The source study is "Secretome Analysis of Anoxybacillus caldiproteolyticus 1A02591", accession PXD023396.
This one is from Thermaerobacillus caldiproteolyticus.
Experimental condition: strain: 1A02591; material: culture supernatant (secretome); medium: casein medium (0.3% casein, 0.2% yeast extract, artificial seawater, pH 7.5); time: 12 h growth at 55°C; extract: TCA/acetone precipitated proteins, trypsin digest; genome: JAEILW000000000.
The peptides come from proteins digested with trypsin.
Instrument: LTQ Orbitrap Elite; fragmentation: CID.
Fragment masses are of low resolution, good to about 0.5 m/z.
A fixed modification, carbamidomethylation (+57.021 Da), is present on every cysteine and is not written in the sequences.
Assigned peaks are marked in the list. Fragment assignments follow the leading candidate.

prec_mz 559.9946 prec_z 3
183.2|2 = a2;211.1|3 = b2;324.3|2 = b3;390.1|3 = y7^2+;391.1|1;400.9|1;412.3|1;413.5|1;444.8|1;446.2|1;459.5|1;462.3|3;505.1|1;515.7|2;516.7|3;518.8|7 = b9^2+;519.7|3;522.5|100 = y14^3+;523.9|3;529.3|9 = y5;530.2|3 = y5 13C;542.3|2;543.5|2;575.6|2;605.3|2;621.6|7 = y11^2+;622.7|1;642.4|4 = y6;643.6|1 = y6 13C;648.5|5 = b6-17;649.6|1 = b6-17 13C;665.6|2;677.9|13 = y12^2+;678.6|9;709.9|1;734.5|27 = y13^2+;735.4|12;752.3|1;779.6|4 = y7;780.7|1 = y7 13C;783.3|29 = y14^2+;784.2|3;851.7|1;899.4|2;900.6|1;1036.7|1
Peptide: IPIINNYAHIPTLAK (prob. 99%)
Mods: none | Mass error: +0.4 ppm | Explained intensity: 77% | Measured neutral mass: 1676.962 Da